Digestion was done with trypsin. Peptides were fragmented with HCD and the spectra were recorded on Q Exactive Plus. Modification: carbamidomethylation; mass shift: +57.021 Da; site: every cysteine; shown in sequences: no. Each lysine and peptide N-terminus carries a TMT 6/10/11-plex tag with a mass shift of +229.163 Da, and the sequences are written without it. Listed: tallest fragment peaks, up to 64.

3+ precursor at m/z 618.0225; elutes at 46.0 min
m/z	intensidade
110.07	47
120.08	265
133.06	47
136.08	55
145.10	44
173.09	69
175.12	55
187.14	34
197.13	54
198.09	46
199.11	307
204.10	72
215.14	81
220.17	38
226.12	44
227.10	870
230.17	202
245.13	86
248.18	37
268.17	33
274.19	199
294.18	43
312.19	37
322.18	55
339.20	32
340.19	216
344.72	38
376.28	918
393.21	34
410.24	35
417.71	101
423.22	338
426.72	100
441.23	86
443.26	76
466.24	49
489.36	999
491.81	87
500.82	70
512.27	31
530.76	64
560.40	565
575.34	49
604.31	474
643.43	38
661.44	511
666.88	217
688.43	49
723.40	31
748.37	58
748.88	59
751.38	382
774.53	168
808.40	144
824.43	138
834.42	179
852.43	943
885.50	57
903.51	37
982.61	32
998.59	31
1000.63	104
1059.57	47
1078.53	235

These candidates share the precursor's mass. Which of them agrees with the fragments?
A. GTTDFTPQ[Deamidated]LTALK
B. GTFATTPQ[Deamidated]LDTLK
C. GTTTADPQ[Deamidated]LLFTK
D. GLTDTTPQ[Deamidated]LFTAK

Answer: A (GTTDFTPQ[Deamidated]LTALK). Looking at matched b and y ions, we get 11 for A, 2 for B, 1 for C and 1 for D.

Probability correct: 98%
Annotated peaks:
120.08	immonium F
145.10	TA-CO internal
173.09	TA internal
187.14	LT-CO internal
197.13	LT-H2O internal
199.11	TP internal
215.14	LT internal
227.10	PQ[Deamidated] internal
230.17	cleaved tag
340.19	PQ[Deamidated]L internal
376.28	y1
441.23	TPQ[Deamidated]L internal
489.36	y2
491.81	y7-H2O²⁺
500.82	y7²⁺
512.27	PQ[Deamidated]LTA internal
560.40	y3
604.31	b4
643.43	y4-H2O
661.44	y4
751.38	b5
774.53	y5
824.43	a6
834.42	b6-H2O
852.43	b6
982.61	y7-H2O
1000.63	y7
1078.53	b8